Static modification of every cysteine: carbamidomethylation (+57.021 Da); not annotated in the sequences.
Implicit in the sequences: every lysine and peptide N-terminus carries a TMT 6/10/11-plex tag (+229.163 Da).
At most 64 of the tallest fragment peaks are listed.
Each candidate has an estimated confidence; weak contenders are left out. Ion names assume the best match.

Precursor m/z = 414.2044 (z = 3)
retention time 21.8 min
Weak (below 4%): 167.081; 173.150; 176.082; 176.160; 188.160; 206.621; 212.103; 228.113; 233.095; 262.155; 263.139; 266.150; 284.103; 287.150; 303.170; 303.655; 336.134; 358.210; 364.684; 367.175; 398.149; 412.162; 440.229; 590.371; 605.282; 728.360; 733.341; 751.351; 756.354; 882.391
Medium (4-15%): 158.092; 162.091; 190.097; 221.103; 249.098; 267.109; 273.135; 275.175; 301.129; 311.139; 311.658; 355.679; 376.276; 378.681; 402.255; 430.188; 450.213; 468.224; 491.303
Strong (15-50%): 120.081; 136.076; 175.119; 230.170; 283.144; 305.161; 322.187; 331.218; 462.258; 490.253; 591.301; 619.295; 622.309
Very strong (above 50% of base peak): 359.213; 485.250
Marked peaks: 175.119 is y1 +R, 322.187 is y2 +F, 485.250 is y3 +Y, 622.309 is y4 +H, 311.658 is y4^2+, 751.351 is y5 +E, 882.391 is y6 +M, 359.213 is b1 +E, 490.253 is b2 +M, 619.295 is b3 +E, 756.354 is b4 +H, 378.681 is b4^2+, 158.092 is y1-NH3, 305.161 is y2-NH3, 468.224 is y3-NH3, 605.282 is y4-NH3, 733.341 is y5-H2O, 367.175 is y5-H2O^2+, 331.218 is a1, 462.258 is a2, 591.301 is a3, 728.360 is a4, 249.098 is int(EH-H2O), 267.109 is int(EH), 273.135 is int(HY-CO), 283.144 is int(YF-CO), 301.129 is int(HY), 311.139 is int(YF), 398.149 is int(MEH), 120.081 is F immonium, 136.076 is Y immonium, 230.170 is tag ion
Suggested sequence: EMEHYFR - very strong, 99%
Molecular formula: C53[13C]4H82N13[15N]O15S
Calculated monoisotopic mass: 1239.5909 Da
Precursor mass error: +0.4 ppm
Explained intensity: 84%
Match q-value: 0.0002
Measured neutral mass: 1239.591 Da

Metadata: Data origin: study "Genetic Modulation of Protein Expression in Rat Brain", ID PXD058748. The sample was taken from Rattus norvegicus. Enzyme: trypsin. Fragmentation: HCD; instrument: Orbitrap Fusion.